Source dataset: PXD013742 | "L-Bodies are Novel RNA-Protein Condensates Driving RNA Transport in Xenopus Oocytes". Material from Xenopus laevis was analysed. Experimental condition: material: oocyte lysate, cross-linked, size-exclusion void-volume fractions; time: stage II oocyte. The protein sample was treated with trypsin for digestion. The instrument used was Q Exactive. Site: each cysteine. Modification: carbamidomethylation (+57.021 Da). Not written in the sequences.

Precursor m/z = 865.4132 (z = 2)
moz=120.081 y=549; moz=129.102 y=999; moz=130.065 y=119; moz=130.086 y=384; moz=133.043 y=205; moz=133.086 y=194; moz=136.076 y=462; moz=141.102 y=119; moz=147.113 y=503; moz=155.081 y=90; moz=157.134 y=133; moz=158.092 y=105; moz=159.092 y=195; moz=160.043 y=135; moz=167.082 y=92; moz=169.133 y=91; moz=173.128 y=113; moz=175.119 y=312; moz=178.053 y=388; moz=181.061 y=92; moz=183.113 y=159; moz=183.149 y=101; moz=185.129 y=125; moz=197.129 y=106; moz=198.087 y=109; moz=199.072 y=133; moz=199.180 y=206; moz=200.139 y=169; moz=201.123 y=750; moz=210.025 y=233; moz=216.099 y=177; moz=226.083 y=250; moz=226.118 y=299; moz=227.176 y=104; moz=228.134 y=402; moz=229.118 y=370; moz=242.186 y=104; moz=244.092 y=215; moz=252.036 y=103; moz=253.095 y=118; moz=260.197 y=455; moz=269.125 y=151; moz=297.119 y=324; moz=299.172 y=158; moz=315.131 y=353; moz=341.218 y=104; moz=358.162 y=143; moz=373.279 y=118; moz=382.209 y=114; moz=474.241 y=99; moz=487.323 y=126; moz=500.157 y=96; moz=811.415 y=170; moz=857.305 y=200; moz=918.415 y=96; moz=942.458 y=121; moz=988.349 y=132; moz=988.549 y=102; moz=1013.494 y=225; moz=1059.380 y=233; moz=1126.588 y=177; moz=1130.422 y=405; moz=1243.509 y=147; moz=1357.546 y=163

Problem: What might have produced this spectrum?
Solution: DLESCHDMAALNILK 0.99

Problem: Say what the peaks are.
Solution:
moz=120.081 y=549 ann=none; moz=129.102 y=999 ann=y1-18; moz=130.065 y=119 ann=none; moz=130.086 y=384 ann=y1-17; moz=133.043 y=205 ann=imm C(cam); moz=133.086 y=194 ann=none; moz=136.076 y=462 ann=none; moz=141.102 y=119 ann=none; moz=147.113 y=503 ann=y1; moz=155.081 y=90 ann=none; moz=157.134 y=133 ann=none; moz=158.092 y=105 ann=none; moz=159.092 y=195 ann=none; moz=160.043 y=135 ann=none; moz=167.082 y=92 ann=none; moz=169.133 y=91 ann=none; moz=173.128 y=113 ann=none; moz=175.119 y=312 ann=none; moz=178.053 y=388 ann=none; moz=181.061 y=92 ann=none; moz=183.113 y=159 ann=none; moz=183.149 y=101 ann=none; moz=185.129 y=125 ann=none; moz=197.129 y=106 ann=none; moz=198.087 y=109 ann=none; moz=199.072 y=133 ann=none; moz=199.180 y=206 ann=none; moz=200.139 y=169 ann=none; moz=201.123 y=750 ann=a2; moz=210.025 y=233 ann=none; moz=216.099 y=177 ann=none; moz=226.083 y=250 ann=none; moz=226.118 y=299 ann=none; moz=227.176 y=104 ann=none; moz=228.134 y=402 ann=none; moz=229.118 y=370 ann=b2; moz=242.186 y=104 ann=y2-18; moz=244.092 y=215 ann=none; moz=252.036 y=103 ann=none; moz=253.095 y=118 ann=none; moz=260.197 y=455 ann=y2; moz=269.125 y=151 ann=none; moz=297.119 y=324 ann=none; moz=299.172 y=158 ann=internal-ALN; moz=315.131 y=353 ann=none; moz=341.218 y=104 ann=internal-LNI; moz=358.162 y=143 ann=b3; moz=373.279 y=118 ann=y3; moz=382.209 y=114 ann=none; moz=474.241 y=99 ann=none; moz=487.323 y=126 ann=y4; moz=500.157 y=96 ann=internal-SCHD; moz=811.415 y=170 ann=none; moz=857.305 y=200 ann=b7; moz=918.415 y=96 ann=none; moz=942.458 y=121 ann=none; moz=988.349 y=132 ann=b8; moz=988.549 y=102 ann=y9; moz=1013.494 y=225 ann=none; moz=1059.380 y=233 ann=b9; moz=1126.588 y=177 ann=none; moz=1130.422 y=405 ann=b10; moz=1243.509 y=147 ann=b11; moz=1357.546 y=163 ann=b12

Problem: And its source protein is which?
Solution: Double-stranded RNA-binding protein Staufen homolog 1 (stau1.S, A0A8J1LZT1), residues 649 to 663 (not unique: other genes encoding it, 1).

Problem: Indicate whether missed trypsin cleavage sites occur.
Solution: There are none.

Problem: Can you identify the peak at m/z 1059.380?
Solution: m/z 1059.380 is labelled b9, which refers to the first 9 residues (DLESCHDMA), charge 1+.